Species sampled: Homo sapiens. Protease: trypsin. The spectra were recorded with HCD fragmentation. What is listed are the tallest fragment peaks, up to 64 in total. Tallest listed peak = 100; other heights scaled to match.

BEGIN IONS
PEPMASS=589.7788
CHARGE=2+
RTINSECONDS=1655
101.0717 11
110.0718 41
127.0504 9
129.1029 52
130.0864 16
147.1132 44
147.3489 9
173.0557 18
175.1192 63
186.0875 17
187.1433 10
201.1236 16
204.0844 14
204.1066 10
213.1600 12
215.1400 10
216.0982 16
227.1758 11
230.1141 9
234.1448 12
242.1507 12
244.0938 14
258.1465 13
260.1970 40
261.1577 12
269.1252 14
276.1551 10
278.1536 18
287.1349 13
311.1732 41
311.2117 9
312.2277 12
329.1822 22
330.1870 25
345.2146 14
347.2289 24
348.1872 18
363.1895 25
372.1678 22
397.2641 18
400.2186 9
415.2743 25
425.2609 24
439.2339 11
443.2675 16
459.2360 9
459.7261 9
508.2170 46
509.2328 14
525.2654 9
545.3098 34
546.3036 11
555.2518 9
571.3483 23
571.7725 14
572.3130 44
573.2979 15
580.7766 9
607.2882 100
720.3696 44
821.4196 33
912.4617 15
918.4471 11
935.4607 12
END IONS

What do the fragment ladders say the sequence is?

Given a precursor m/z of 589.7788 and a charge of 2+, the neutral mass equals 1177.543 Da.

y ladder from the C-terminus, baseline water + proton = 19.018:
y1 147.1132: +128.0954 = K
y2 234.1448: +87.0316 = S
y3 348.1872: +114.0424 = N
y4 508.2170: +160.0298 = C(+57.02)
y5 607.2882: +99.0712 = V
y6 720.3696: +113.0814 = L/I
y7 821.4196: +101.0500 = T
y8 935.4607: +114.0411 = N
MH+ - last y ion: 243.09 = possibly D + Q, or E + N, or G + W (order not shown)

b-ion ladder, read starting at the N-terminus, from a single proton (1.007):
b2 173.0557: +172.0484 = possibly D + G (order not shown)
b3 244.0938: +71.0381 = A

Together the steps give (172.0484 Da)ANTLVC(+57.02)NSK, with each open stretch written as its mass. Each L may be isoleucine.

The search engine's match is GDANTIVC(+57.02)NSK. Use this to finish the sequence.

GD weighs 172.048, for the gap of 172.0484.
Peptide mass: 1177.540 Da (calculated).

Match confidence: 99%
Marked peaks: y1-H2O at 129.1029, y1-NH3 at 130.0864, y1 at 147.1132, b2 at 173.0557, a3 at 216.0982, y2 at 234.1448, b3 at 244.0938, internal ANT-H2O at 269.1252, internal ANT at 287.1349, internal NTI-H2O at 311.1732, internal NTI at 329.1822, y3 at 348.1872, internal ANTI at 400.2186, y8-NH3²⁺ at 459.7261, y4 at 508.2170, prec-H2O²⁺ at 580.7766, y5 at 607.2882, y6 at 720.3696, y7 at 821.4196, y8 at 935.4607